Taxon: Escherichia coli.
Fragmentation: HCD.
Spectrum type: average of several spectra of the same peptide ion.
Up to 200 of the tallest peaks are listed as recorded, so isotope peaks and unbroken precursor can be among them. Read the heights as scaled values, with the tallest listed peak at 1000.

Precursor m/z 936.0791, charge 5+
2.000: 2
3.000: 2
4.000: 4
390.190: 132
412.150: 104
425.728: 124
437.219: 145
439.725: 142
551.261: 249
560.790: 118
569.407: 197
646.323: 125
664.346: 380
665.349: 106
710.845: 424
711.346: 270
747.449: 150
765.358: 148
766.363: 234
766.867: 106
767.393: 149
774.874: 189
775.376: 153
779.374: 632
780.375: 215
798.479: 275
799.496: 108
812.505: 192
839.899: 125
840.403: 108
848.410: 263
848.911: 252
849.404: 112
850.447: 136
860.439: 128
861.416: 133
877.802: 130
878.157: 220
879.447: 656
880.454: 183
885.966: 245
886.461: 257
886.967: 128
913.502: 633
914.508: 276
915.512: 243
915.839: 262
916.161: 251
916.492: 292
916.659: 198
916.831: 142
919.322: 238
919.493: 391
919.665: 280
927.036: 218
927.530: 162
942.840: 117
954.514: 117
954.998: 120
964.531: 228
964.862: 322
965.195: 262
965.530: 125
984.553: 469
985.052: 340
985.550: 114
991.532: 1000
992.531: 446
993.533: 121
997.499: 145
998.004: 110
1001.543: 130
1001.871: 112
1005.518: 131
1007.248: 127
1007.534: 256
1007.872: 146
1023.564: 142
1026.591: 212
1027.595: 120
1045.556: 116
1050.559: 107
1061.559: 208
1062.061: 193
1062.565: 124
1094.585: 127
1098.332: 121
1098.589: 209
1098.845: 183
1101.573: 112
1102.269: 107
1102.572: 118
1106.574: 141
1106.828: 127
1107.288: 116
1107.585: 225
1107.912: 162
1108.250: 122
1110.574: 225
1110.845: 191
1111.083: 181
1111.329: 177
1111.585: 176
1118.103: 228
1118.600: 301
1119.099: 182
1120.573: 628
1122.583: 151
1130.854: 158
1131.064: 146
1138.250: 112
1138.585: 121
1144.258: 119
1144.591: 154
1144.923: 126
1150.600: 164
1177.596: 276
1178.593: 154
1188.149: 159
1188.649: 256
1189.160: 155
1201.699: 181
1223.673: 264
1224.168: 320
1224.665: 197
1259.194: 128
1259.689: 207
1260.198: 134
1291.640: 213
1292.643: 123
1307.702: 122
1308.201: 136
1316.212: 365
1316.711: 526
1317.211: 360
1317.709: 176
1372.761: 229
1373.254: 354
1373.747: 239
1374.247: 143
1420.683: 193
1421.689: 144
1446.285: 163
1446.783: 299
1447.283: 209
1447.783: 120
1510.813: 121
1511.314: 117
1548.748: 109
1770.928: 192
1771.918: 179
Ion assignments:
- b4, 437.22
- b5, 551.26
- b6, 664.35
- b7, 779.37
- b7^2, 390.19
- b8^2, 439.73
- b9, 991.53
- b10, 1120.57
- b10^2, 560.79
- b11, 1177.60
- b12, 1291.64
- b12^2, 646.32
- b13, 1420.68
- b13^2, 710.85
- b14, 1548.75
- b14^2, 774.87
- b15^2, 848.41
- b18^2, 997.50
- b8-H2O, 860.44
- b8-NH3, 861.42
- b10-H2O, 1102.57
- b14-NH3^2, 766.36
- b15-NH3^2, 839.90
- b6 M+1, 665.35
- b13^2 M+1, 711.35
- b14-NH3^2 M+1, 766.87
- b14^2 M+1, 775.38
- b7 M+1, 780.38
- b15-NH3^2 M+1, 840.40
- b15^2 M+1, 848.91
- b15^2 M+2, 849.40
- b9 M+1, 992.53
- b9 M+2, 993.53
- b18^2 M+1, 998.00
- b11 M+1, 1178.59
- b12 M+1, 1292.64
- b13 M+1, 1421.69
Best hit: LGEHNIDVLEGNEQFINAAKIITHPNFN(deam)GNTLDNDIMLIKLS (prob. 50%); else LGEHNIDVLEGNEQFINAAKIITHPNFNGN(deam)TLDNDIMLIKLS (prob. 10%); else LGEHNIDVLEGNEQFINAAKIITHPNFNGNTLDN(deam)DIMLIKLS (prob. 10%); else LGEHNIDVLEGNEQFINAAKIITHPN(deam)FNGNTLDNDIMLIKLS (prob. 10%)
The site of the modification is ambiguous.